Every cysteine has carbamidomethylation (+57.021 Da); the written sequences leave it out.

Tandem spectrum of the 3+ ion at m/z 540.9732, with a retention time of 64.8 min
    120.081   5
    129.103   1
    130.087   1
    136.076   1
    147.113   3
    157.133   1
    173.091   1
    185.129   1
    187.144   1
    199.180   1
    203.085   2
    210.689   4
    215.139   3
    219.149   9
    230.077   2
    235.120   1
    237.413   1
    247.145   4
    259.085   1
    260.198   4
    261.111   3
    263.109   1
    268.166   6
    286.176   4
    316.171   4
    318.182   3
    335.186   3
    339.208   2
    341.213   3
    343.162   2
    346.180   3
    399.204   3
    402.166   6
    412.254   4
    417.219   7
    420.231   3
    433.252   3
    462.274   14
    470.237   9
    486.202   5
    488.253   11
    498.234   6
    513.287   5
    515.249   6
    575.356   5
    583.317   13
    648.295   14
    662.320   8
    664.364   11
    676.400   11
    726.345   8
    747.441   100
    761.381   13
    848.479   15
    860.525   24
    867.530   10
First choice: VFATDNLIATLMAIK
Estimated probability: 99%
Not ruled out: nothing close
Calculated mass: 1619.8957 Da; Precursor mass error: +1.3 ppm; Backbone bonds with an ion: 10 of 14; From protein: Eukaryotic translation initiation factor 3 subunit 7 (PPAR00522_LOCUS16816, A0A7S0YMD9); Protein positions: 229-243
Labelled peaks: 120.081 is imm(F), 129.103 is y1-H2O, 130.087 is y1-NH3, 147.113 is y1, 157.133 is internal IA-CO, 173.091 is internal AT, 185.129 is internal IA, 187.144 is internal TL-CO, 203.085 is internal MA, 215.139 is internal TL, 219.149 is a2, 230.077 is internal DN, 247.145 is b2, 260.198 is y2, 268.166 is internal IAT-H2O, 286.176 is internal IAT, 316.171 is internal LMA, 318.182 is b3, 343.162 is internal DNL, 346.180 is internal TLM, 412.254 is internal NLIA, 462.274 is y4, 575.356 is y5, 648.295 is b6, 676.400 is y6, 747.441 is y7, 761.381 is b7, 860.525 is y8

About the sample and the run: Organism(s): Polytomella sp. SAG 198.80. Sample details: strain: SAG 198.80; material: cells; medium: HBP medium with butyrate (1 gC/L); time: exponential growth phase. The proteins had been digested by trypsin. Acquisition instrument: Q Exactive HF.